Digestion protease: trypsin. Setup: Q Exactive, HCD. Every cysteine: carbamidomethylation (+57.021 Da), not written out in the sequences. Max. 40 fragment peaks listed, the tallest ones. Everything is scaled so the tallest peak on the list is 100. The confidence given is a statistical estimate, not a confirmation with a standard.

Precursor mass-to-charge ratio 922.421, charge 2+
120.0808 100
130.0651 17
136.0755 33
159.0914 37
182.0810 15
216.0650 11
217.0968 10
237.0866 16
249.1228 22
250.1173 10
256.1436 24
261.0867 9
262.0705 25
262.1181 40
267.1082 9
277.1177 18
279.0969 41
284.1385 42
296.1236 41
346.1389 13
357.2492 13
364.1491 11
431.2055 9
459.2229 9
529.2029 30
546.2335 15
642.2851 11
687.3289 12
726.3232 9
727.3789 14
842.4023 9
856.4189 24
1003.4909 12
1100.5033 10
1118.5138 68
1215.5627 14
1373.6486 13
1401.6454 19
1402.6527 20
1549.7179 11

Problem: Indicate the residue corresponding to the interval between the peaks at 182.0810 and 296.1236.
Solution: For a gap of 114.0426, the match is asparagine (N), with residue mass 114.0429.

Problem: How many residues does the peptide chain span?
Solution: The peptide has 14 residues.

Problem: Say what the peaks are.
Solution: y1 (182.08); y2 (296.12); y5 (726.32); b2 (277.12); b3 (364.15); b6 (727.38); b7 (856.42); b8 (1003.49); b9 (1118.51); b10 (1215.56); b11 (1401.65); y2-17 (279.10); y12-18 (1549.72); b3-18 (346.14); b4-18 (459.22); b9-18 (1100.50); a2 (249.12); a11 (1373.65); int PW-28 (256.14); int FN (262.12); int HE (267.11); int PW (284.14); int PWF (431.21); int HEFD (529.20); int FDPW (546.23); imm. F (120.08); imm. Y (136.08); imm. W (159.09); b11 isotope (1402.65)

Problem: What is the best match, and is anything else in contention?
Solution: FESIIHEFDPWFNY
Chance of being right: 0.99

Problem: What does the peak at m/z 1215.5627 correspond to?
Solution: m/z 1215.5627 is identified as b10, representing the first 10 residues (FESIIHEFDP), charge 1+.